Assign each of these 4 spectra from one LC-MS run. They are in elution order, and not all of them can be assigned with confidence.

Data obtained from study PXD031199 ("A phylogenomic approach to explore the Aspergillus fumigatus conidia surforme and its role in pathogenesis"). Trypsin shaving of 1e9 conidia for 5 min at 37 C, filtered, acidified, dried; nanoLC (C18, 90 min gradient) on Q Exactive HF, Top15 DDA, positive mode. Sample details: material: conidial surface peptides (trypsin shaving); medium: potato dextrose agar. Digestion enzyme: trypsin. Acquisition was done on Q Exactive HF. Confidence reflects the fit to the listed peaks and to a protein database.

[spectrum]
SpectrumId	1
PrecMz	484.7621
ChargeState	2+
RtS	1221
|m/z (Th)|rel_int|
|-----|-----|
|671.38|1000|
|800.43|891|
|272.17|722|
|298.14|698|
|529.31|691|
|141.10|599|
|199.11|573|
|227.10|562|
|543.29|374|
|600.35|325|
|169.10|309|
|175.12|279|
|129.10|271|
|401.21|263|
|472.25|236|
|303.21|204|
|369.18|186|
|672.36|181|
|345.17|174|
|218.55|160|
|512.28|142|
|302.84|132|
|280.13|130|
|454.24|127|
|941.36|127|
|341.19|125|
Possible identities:
1. [-17.0265]-QSK[+42.0106]AKEPR: 90%
2. PAEAPAKER: 5%
Another sequence also explains some of the peaks.
Error: +1.0 ppm; Explained intensity: 29%; Measured neutral mass: 967.510 Da
Peak assignments (best match): y2 = 272.17, y4 = 529.31, y5 = 600.35, y1 = 175.12, y3 = 401.21, b3 = 369.18, y4-NH3 = 512.28, a3 = 341.19

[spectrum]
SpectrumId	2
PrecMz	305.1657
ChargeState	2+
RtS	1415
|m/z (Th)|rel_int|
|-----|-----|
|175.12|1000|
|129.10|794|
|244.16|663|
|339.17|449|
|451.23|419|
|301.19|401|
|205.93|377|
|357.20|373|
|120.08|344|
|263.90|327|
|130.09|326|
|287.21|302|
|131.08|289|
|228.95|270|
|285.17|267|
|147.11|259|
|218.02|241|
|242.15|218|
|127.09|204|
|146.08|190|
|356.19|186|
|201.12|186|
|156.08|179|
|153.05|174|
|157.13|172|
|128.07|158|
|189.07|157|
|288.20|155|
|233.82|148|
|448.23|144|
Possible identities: unassigned
Measured neutral mass: 608.317 Da

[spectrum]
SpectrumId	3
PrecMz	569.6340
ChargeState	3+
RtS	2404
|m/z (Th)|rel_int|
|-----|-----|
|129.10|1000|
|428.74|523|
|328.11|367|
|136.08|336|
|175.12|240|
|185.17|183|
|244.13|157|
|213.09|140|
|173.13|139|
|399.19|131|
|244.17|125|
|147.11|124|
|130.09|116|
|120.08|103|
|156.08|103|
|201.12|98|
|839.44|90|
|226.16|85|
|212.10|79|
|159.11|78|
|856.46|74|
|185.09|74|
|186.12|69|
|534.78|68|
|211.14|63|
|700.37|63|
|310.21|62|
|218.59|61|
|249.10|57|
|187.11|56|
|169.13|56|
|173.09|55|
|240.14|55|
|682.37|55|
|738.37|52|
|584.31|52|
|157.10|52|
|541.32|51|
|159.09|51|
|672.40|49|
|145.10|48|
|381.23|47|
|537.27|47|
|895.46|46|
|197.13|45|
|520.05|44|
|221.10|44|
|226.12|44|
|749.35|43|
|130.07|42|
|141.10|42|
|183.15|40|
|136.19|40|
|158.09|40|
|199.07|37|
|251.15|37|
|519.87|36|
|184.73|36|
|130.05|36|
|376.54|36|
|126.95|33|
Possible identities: no peptide assigned
Measured neutral mass: 1705.880 Da

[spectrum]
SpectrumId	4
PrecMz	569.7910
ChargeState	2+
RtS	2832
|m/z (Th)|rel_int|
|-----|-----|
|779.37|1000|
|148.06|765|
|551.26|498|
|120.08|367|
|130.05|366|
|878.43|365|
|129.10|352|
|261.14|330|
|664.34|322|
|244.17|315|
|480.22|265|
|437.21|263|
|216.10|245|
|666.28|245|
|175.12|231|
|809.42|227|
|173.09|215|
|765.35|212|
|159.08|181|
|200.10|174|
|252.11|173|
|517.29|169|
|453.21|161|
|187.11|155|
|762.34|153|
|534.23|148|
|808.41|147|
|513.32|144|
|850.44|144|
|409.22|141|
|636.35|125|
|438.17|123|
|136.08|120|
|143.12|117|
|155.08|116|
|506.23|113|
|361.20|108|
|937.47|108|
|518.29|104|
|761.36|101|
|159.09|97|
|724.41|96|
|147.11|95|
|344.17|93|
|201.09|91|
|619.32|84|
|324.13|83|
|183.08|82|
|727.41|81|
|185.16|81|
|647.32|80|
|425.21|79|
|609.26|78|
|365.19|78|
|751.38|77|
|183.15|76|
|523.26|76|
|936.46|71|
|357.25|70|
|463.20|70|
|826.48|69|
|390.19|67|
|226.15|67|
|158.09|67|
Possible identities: no confident match
Measured neutral mass: 1137.567 Da